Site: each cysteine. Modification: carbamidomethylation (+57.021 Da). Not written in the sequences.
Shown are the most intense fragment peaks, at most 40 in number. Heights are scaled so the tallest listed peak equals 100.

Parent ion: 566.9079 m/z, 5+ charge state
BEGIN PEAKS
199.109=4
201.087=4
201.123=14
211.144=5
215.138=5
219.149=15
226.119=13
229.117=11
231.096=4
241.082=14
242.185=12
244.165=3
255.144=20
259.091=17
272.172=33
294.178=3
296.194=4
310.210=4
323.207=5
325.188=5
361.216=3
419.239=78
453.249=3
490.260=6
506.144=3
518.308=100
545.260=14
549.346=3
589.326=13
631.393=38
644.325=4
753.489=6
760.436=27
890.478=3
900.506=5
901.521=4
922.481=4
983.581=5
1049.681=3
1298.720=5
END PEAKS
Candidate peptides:
#1 LSLKPTLTEESVKESAEVEEIVFPR: high
PTMs: none | Molecular formula: C126H208N30O43 | Matched intensity: 77% | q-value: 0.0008 | Protein match: Cadherin-2 (CDH2, P19022) | Protein positions: 121-145 | Order taken from the database: L1-S2, L3-L7, T8-E9, E10-V12, K13-E19, P24-R25
Matched peaks:
ion	m/z
int PT	199.11
int AE	201.09
b2	201.12
int TL	215.14
int EV	229.12
int TE	231.10
int EE-H2O	241.08
int LK	242.19
y2-NH3	255.14
int EE	259.09
y2	272.17
b3-H2O	296.19
y3	419.24
y4	518.31
y5	631.39
b7	753.49
y6	760.44
b9	983.58
b12	1298.72

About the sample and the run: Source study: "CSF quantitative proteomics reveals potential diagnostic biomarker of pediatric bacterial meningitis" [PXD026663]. Sample species: Homo sapiens. Recorded for this sample: material: cerebrospinal fluid. Proteins were digested with trypsin. For these measurements the instrument was Q Exactive. Note that fragments of known charge are reported as if singly charged.